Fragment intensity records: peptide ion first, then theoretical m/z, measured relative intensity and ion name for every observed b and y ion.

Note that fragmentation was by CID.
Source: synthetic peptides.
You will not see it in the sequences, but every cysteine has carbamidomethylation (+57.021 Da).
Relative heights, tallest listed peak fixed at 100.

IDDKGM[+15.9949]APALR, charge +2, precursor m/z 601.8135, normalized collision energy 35
<peaks>
175.119 (1) y1
229.118 (1) b2
264.169 (1) y5 2+
265.134 (1) b5 2+
288.203 (2) y2
338.652 (1) b6 2+
344.145 (3) b3
359.240 (2) y3
366.197 (1) y7 2+
374.171 (1) b7 2+
422.697 (1) b8 2+
430.245 (15) y8 2+
456.293 (19) y4
472.240 (5) b4
487.758 (100) y9 2+
514.758 (1) b10 2+
527.330 (13) y5
529.262 (3) b5
545.271 (19) y10 2+
674.365 (5) y6
676.297 (4) b6
731.387 (42) y7
747.334 (5) b7
844.387 (1) b8
859.482 (2) y8
915.424 (1) b9
974.509 (3) y9
1028.508 (5) b10
1089.536 (1) y10
</peaks>

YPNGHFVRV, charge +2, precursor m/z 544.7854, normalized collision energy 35
<peaks>
261.123 (7) b2
274.187 (8) y2
285.127 (3) b5 2+
329.195 (11) y5 2+
373.256 (7) y3
375.166 (6) b3
408.195 (3) b7 2+
414.727 (49) y7 2+
432.188 (11) b4
463.254 (100) y8 2+
486.246 (39) b8 2+
520.324 (18) y4
569.247 (8) b5
657.383 (11) y5
714.405 (20) y6
716.315 (4) b6
815.383 (4) b7
828.448 (25) y7
925.500 (2) y8
971.485 (1) b8
</peaks>

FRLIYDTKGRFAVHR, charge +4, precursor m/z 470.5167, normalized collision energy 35
<peaks>
156.593 (1) y2 2+
175.119 (3) y1
206.127 (1) y3 2+
209.134 (1) b3 2+
210.455 (1) y5 3+
241.645 (1) y4 2+
262.489 (1) y6 3+
265.676 (1) b4 2+
281.496 (1) y7 3+
304.177 (1) b2
312.178 (1) y2
315.180 (1) y5 2+
346.531 (1) b8 3+
347.208 (1) b5 2+
357.877 (100) y9 3+
365.538 (1) b9 3+
393.230 (1) y6 2+
396.220 (2) y10 3+
411.246 (1) y3
417.261 (1) b3
417.572 (1) b10 3+
421.741 (31) y7 2+
450.574 (2) y11 3+
455.245 (1) b7 2+
482.283 (1) y4
488.269 (1) y12 3+
490.273 (1) b12 3+
519.293 (1) b8 2+
523.296 (1) b13 3+
525.963 (1) y13 3+
530.345 (6) b4
536.312 (5) y9 2+
568.983 (3) b14 3+
577.997 (1) y14 3+
593.826 (5) y10 2+
625.854 (1) b10 2+
629.352 (1) y5
675.357 (3) y11 2+
693.408 (1) b5
699.388 (1) b11 2+
731.899 (1) y12 2+
734.907 (1) b12 2+
784.441 (1) b13 2+
785.453 (1) y6
788.441 (1) y13 2+
808.435 (25) b6
842.474 (1) y7
852.970 (1) b14 2+
866.492 (1) y14 2+
909.483 (1) b7
970.569 (1) y8
1094.599 (1) b9
</peaks>

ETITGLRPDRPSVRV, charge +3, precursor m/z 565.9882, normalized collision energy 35
<peaks>
187.132 (7) y3 2+
230.648 (1) y4 2+
231.098 (8) b2
274.187 (2) y2
279.174 (5) y5 2+
344.182 (2) b3
373.256 (3) y3
386.222 (1) b7 2+
445.229 (3) b4
460.288 (8) y4
463.264 (55) y8 2+
492.261 (5) b9 2+
502.251 (4) b5
541.315 (9) y9 2+
557.341 (83) y5
570.312 (46) b10 2+
597.857 (39) y10 2+
615.335 (2) b6
618.838 (79) b11 2+
626.368 (24) y11 2+
662.354 (7) b12 2+
676.891 (46) y12 2+
711.889 (22) b13 2+
713.442 (18) y6
733.434 (42) y13 2+
771.436 (19) b7
783.957 (7) y14 2+
828.469 (1) y7
868.489 (3) b8
925.521 (1) y8
983.516 (100) b9
1081.623 (1) y9
1139.617 (1) b10
1194.707 (1) y10
1236.670 (1) b11
1422.770 (1) b13
</peaks>

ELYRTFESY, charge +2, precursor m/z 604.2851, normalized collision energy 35
<peaks>
182.081 (28) y1
243.134 (7) b2
269.113 (100) y2
332.177 (1) b5 2+
398.156 (15) y3
401.690 (1) y6 2+
406.197 (2) b3
470.232 (3) b7 2+
483.222 (3) y7 2+
513.748 (31) b8 2+
539.764 (2) y8 2+
545.224 (15) y4
562.298 (12) b4
646.272 (17) y5
663.346 (9) b5
802.373 (18) y6
810.414 (27) b6
939.457 (78) b7
965.436 (27) y7
1026.489 (36) b8
1078.520 (1) y8
</peaks>

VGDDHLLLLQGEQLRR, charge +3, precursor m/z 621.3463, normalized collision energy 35
<peaks>
175.119 (1) y1
272.124 (3) b3
286.685 (7) y4 2+
319.151 (1) b6 2+
331.220 (1) y2
351.206 (1) y5 2+
379.717 (4) y6 2+
387.151 (9) b4
432.235 (1) b8 2+
443.746 (8) y7 2+
444.304 (8) y3
488.777 (3) b9 2+
500.288 (20) y8 2+
524.210 (17) b5
552.806 (2) b10 2+
556.830 (24) y9 2+
572.363 (4) y4
581.317 (1) b11 2+
613.372 (97) y10 2+
637.294 (14) b6
645.838 (2) b12 2+
669.914 (100) y11 2+
701.405 (1) y5
709.867 (2) b13 2+
738.444 (77) y12 2+
750.378 (8) b7
758.427 (2) y6
766.409 (3) b14 2+
795.957 (33) y13 2+
844.460 (17) b15 2+
853.471 (50) y14 2+
863.462 (8) b8
881.982 (87) y15 2+
886.485 (2) y7
976.546 (4) b9
999.569 (1) y8
1104.605 (1) b10
1112.653 (1) y9
1161.626 (1) b11
1290.669 (1) b12
1418.727 (1) b13
1531.812 (1) b14
</peaks>

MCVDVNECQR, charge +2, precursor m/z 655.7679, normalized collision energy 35
<peaks>
292.078 (42) b2
303.178 (4) y2
353.650 (1) y5 2+
391.147 (22) b3
403.185 (1) y6 2+
463.208 (27) y3
506.174 (20) b4
510.232 (2) y8 2+
590.248 (30) y9 2+
592.251 (22) y4
605.242 (35) b5
706.294 (98) y5
719.285 (7) b6
805.362 (30) y6
848.328 (10) b7
920.389 (100) y7
1008.358 (2) b8
1019.457 (97) y8
1136.417 (7) b9
1179.488 (5) y9
</peaks>

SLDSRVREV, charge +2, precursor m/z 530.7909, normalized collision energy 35
<peaks>
201.123 (4) b2
247.129 (1) y2
280.145 (1) b5 2+
316.150 (3) b3
329.680 (1) b6 2+
329.703 (1) y5 2+
373.219 (100) y6 2+
403.182 (3) b4
403.230 (3) y3
407.730 (8) b7 2+
430.733 (7) y7 2+
472.251 (14) b8 2+
487.275 (6) y8 2+
502.298 (13) y4
559.283 (3) b5
658.352 (1) b6
658.399 (1) y5
745.432 (1) y6
814.453 (1) b7
943.496 (1) b8
</peaks>

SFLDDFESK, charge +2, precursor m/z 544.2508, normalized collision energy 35
<peaks>
234.145 (4) y2
235.108 (34) b2
313.145 (1) y5 2+
348.192 (11) b3
363.187 (1) y3
427.201 (5) y7 2+
463.219 (5) b4
500.735 (3) y8 2+
510.256 (4) y4
578.246 (2) b5
625.283 (7) y5
725.314 (1) b6
740.310 (40) y6
853.394 (100) y7
854.357 (38) b7
941.389 (1) b8
1000.462 (1) y8
</peaks>

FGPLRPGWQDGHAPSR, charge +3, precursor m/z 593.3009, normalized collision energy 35
<peaks>
175.119 (3) y1
180.106 (1) y3 2+
205.097 (7) b2
262.151 (4) y2
284.154 (18) y5 2+
286.171 (4) b5 2+
302.150 (3) b3
312.664 (37) y6 2+
359.204 (53) y3
363.208 (6) b7 2+
370.178 (11) y7 2+
415.234 (3) b4
430.241 (64) y4
456.248 (15) b8 2+
520.277 (51) b9 2+
527.247 (19) y9 2+
555.757 (21) y10 2+
567.300 (24) y5
571.335 (56) b5
604.284 (26) y11 2+
606.301 (12) b11 2+
668.388 (2) b6
682.334 (37) y12 2+
710.349 (59) b13 2+
725.409 (3) b7
739.348 (61) y7
758.876 (5) b14 2+
787.403 (100) y14 2+
802.392 (5) b15 2+
815.914 (85) y15 2+
867.407 (6) y8
911.489 (11) b8
1039.547 (15) b9
1053.486 (1) y9
1154.574 (22) b10
1207.560 (1) y11
1211.596 (10) b11
</peaks>

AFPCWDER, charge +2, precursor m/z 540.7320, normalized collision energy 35
<peaks>
175.119 (1) y1
219.113 (2) b2
304.162 (3) y2
316.166 (1) b3
383.153 (1) y5 2+
419.188 (1) y3
431.679 (100) y6 2+
476.196 (1) b4
505.213 (1) y7 2+
605.268 (1) y4
662.276 (1) b5
765.298 (1) y5
777.302 (1) b6
862.351 (15) y6
906.345 (1) b7
1009.420 (1) y7
</peaks>

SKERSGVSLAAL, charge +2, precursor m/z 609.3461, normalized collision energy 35
<peaks>
203.139 (2) y2
216.134 (1) b2
274.176 (2) y3
323.169 (1) b6 2+
345.177 (1) b3
372.704 (2) b7 2+
387.260 (1) y4
416.220 (2) b8 2+
437.261 (1) y9 2+
472.762 (11) b9 2+
474.292 (2) y5
501.278 (3) b4
508.280 (61) b10 2+
543.799 (100) b11 2+
565.830 (1) y11 2+
573.361 (1) y6
588.310 (2) b5
630.382 (1) y7
645.331 (1) b6
717.414 (1) y8
744.400 (11) b7
831.432 (3) b8
873.515 (3) y9
944.516 (9) b9
1002.558 (4) y10
1015.553 (7) b10
1086.590 (2) b11
</peaks>